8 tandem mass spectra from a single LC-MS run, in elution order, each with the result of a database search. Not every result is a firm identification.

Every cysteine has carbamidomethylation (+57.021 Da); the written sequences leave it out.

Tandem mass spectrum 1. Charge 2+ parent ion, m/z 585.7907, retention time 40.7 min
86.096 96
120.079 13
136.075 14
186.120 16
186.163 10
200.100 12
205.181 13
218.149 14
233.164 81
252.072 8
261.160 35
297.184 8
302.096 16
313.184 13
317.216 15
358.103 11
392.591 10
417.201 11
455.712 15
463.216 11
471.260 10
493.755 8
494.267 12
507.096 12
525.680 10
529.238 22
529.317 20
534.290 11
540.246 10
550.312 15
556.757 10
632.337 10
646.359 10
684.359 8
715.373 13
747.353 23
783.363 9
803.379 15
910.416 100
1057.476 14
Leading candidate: LFYD[+14.0157]GEDVAK
Chance of being right: 35%
Close rivals: LFYDGED[+14.0157]VAK, probability 30%; LFYDGE[+14.0157]DVAK, probability 25%
Localization is not certain.
Protein match: Protein disulfide-isomerase 5-1 (L484_014410, W9RN46)
Protein positions: 105-114
Peak identities for the first candidate: 910.42 (y8), 86.10 (imm. L/I), 233.16 (a2), 261.16 (b2), 747.35 (y7), 529.24 (y9²⁺), 302.10 (int. GED), 317.22 (y3), 455.71 (y8²⁺), 218.15 (y2), 136.08 (imm. Y), 1057.48 (y9), 120.08 (imm. F)

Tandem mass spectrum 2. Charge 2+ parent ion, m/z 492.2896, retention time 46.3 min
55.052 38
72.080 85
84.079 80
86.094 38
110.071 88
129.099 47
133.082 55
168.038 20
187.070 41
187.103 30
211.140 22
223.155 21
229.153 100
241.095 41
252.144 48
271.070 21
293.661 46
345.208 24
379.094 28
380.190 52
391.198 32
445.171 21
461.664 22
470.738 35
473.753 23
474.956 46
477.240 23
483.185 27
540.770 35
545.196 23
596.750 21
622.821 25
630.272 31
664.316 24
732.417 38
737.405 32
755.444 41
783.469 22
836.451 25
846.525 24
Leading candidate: HLEPLFVK as its M+1 isotope
Chance of being right: 75%
Peak identities: 229.15 (y2-NH3), 110.07 (imm. H), 72.08 (imm. V), 84.08 (imm. K-NH3), 380.19 (b3), 129.10 (y1-H2O), 86.09 (imm. L/I), 732.42 (y6), 737.41 (b6), 836.45 (b7), 477.24 (b4), 223.16 (a2)

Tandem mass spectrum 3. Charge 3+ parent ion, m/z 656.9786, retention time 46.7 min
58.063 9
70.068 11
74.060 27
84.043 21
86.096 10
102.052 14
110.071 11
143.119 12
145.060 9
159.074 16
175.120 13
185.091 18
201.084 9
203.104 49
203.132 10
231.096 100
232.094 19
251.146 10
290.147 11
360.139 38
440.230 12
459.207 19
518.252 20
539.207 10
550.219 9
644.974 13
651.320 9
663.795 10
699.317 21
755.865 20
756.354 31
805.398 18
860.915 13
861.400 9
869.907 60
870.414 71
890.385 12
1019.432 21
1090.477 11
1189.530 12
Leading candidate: TEEVIAHVAEGDAEDIN[+0.9840]R
Chance of being right: 98%
Theoretical neutral mass: 1967.9072 Da
Protein match: aldehyde dehydrogenase (NAD(+)) (L484_014994, W9RMT5)
Protein positions: 90-107
Residues whose order the peaks leave open: T1-E2, G11-E14, D15-I16
Peak identities: 231.10 (b2), 870.41 (y16²⁺ iso1), 869.91 (y16²⁺), 203.10 (a2), 360.14 (b3), 74.06 (a1), 84.04 (imm. E-H2O), 699.32 (y13²⁺), 1019.43 (y9), 755.87 (y14²⁺), 518.25 (y4), 459.21 (b4), 805.40 (y15²⁺), 175.12 (y1), 860.92 (y16-H2O²⁺), 890.39 (y8), 1189.53 (y11), 440.23 (b8²⁺), 110.07 (imm. H), 290.15 (y2), 1090.48 (y10), 86.10 (imm. L/I), 663.80 (y12²⁺), 201.08 (int. AE), 861.40 (y16-NH3²⁺)

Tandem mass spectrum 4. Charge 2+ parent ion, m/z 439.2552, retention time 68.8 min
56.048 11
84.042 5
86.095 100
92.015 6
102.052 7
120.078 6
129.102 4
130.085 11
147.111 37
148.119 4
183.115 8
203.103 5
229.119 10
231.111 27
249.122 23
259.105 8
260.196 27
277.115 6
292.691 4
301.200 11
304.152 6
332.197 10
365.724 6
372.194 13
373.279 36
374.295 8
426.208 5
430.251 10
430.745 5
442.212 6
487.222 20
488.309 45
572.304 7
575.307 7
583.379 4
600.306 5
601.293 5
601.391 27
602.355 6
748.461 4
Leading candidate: EFIDILK
Chance of being right: 50%
Close rivals: EFIDIIK, probability 50%
Mass alone cannot separate the I and L versions.
Peak identities for the first candidate: 86.10 (imm. L/I), 488.31 (y4), 147.11 (y1), 373.28 (y3), 260.20 (y2), 601.39 (y5), 249.12 (a2), 487.22 (b4-H2O), 372.19 (b3-H2O), 301.20 (y5²⁺), 130.09 (y1-NH3), 229.12 (int. ID), 430.25 (parent-H2O²⁺), 259.11 (b2-H2O), 120.08 (imm. F), 365.72 (y6-H2O²⁺), 277.12 (b2), 430.75 (parent-NH3²⁺), 600.31 (b5-H2O), 129.10 (y1-H2O), 583.38 (y5-H2O), 292.69 (y5-NH3²⁺), 748.46 (y6)

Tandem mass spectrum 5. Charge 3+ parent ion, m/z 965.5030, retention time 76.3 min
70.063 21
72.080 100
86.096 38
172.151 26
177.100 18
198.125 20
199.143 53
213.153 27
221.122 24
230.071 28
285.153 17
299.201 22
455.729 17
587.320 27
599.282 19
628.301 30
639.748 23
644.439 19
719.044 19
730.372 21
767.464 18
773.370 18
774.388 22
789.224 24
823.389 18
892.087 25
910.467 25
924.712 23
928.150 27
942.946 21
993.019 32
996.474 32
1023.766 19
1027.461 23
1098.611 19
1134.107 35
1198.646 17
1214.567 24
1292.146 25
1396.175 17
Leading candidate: unassigned

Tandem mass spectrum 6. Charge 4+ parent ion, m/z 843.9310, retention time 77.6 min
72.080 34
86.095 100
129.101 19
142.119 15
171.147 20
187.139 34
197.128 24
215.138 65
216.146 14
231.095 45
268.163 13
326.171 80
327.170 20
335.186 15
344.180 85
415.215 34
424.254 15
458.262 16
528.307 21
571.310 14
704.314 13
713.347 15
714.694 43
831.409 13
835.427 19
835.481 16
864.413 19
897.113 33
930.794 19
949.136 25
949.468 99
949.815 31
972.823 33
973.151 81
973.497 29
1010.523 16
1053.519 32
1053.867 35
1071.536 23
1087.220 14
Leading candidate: no reliable match

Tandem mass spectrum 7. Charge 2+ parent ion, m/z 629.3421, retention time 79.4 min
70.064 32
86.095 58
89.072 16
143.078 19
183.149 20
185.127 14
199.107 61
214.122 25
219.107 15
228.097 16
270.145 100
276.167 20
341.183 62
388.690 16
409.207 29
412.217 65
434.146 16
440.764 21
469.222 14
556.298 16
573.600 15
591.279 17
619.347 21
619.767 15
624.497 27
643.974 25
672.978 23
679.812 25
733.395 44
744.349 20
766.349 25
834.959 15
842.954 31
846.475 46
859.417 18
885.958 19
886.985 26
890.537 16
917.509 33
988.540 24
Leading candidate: [+27.9949]-VAAAALNPIDFK
Chance of being right: 90%
Theoretical neutral mass: 1256.6765 Da
Protein match: Quinone oxidoreductase-like protein (L484_020498, W9SPT9)
Protein positions: 43-54
Residues whose order the peaks leave open: V1-A2, P8-I9, D10-K12
Peak identities: 270.15 (b3), 412.22 (b5), 341.18 (b4), 199.11 (b2), 86.10 (imm. L/I), 846.48 (y7), 733.40 (y6), 917.51 (y8), 70.06 (imm. P), 409.21 (y3), 988.54 (y9), 619.35 (y5), 185.13 (int. AL)

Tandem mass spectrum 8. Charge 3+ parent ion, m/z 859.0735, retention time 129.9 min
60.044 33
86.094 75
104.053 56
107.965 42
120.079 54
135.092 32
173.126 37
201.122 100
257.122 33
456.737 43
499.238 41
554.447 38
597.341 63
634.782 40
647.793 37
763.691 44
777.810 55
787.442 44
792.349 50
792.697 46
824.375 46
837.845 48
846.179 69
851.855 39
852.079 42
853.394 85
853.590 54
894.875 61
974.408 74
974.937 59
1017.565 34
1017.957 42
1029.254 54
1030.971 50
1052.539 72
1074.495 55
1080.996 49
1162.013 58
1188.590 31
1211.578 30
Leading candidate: no confident match

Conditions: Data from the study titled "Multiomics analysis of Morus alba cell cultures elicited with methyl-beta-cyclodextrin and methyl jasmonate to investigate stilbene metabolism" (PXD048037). The biological source of the sample is Morus alba. Digestion protease: trypsin. Mass spectrometer 6550 iFunnel Q-TOF LC/MS, fragmentation CID.